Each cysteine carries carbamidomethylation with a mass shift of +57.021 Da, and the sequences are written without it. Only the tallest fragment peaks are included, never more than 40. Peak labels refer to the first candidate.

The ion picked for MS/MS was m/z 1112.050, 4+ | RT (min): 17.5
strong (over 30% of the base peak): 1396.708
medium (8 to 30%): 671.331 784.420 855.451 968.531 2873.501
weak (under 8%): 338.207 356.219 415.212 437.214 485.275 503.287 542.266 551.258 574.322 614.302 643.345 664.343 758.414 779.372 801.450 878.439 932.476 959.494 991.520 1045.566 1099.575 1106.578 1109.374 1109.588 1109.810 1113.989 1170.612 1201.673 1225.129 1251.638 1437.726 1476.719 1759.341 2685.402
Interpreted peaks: b(3)-H2O = 338.21; b(3) = 356.22; y(3) = 415.21; b(4)-H2O = 485.28; b(4) = 503.29; int(PEAML) = 542.27; b(5) = 574.32; y(5) = 614.30; y(6) = 671.33; y(7) = 784.42; b(7) = 801.45; y(8) = 855.45; y(9) = 968.53; y(10) = 1099.58; y(11) = 1170.61; y(13) = 1396.71
Top hit: EILFANLETADNYYSSLQSEHINSPLVPEAMLALGQAHMK
Reliability: very likely
Elemental formula: C197H306N50O63S2 | Share of listed intensity explained: 72% | Bond coverage: 13 of 39 | Neutral mass: 4444.171 Da | Stretches of unproven order: E1-L3, N6-L7, E8-V27, P28-E29, Q36-A37, H38-K40

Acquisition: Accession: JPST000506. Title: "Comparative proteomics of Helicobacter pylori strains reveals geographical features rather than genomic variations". The sample: organism: Helicobacter pylori. Enzyme: trypsin.